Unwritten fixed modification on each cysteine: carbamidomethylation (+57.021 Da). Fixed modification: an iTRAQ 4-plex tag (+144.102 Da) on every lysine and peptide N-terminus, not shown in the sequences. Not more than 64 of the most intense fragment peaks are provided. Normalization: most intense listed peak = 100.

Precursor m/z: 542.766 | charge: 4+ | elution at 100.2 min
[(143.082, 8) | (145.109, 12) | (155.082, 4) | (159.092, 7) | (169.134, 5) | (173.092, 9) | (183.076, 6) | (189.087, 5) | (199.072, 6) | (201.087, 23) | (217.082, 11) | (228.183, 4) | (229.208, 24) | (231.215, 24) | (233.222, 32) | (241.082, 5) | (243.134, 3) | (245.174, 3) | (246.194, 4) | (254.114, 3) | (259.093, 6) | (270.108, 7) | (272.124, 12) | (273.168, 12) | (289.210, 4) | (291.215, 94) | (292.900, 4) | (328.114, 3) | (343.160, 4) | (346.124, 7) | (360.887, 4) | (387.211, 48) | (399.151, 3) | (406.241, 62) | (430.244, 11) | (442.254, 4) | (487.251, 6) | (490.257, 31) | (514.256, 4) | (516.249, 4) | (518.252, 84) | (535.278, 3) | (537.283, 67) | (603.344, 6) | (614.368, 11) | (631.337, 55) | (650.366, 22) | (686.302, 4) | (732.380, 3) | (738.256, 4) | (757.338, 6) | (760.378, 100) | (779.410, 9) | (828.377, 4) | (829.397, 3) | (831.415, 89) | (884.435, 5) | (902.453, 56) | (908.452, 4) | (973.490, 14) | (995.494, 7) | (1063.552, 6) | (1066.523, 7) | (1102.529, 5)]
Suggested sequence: QNMIEAAAEASEELMDK 99%
PTMs: only the fixed ones
Backbone bonds with an ion: 15 of 16
Source protein: Elongation factor G (fusA, Q5F5S3)
Location: 220-236
Species: Neisseria gonorrhoeae
Neutral mass: 2167.035 Da
Residues the ladder does not order: A10-S11
Fragment ions:
m/z 760.378: b5+
m/z 291.215: y1+
m/z 831.415: b6+
m/z 518.252: b3+
m/z 537.283: y3+
m/z 406.241: y2+
m/z 902.453: b7+
m/z 631.337: b4+
m/z 387.211: b2+
m/z 490.257: a3+
m/z 201.087: EA internal
m/z 650.366: y4+
m/z 973.490: b8+
m/z 145.109: cleaved tag
m/z 272.124: EAA internal
m/z 273.168: b1+
m/z 217.082: SE internal
m/z 173.092: EA-CO internal
m/z 779.410: y5+
m/z 143.082: AA internal
m/z 346.124: SEE internal
m/z 1066.523: y8+
m/z 603.344: a4+
m/z 199.072: SE-H2O internal
m/z 259.093: EE internal
m/z 183.076: EA-H2O internal
m/z 241.082: EE-H2O internal
m/z 1102.529: b9+
m/z 189.087: SE-CO internal
m/z 884.435: b7-H2O+
m/z 343.160: EAAA internal
m/z 908.452: y6+
m/z 328.114: SEE-H2O internal
m/z 245.174: a1+
m/z 243.134: IE internal
m/z 732.380: a5+
m/z 254.114: EAA-H2O internal

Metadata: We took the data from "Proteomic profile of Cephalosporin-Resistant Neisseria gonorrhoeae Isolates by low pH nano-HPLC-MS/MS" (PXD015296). Source species: Neisseria gonorrhoeae. Sample details: material: cells; medium: GC agar; time: 20 h growth; extract: whole-cell lysate, tryptic peptides; itraq channels: reference strain ATCC 49226 (114) and three cephalosporin-resistant clinical isolates (115, 116, 117). Proteolysis was carried out with trypsin. The measurements were made on Q Exactive.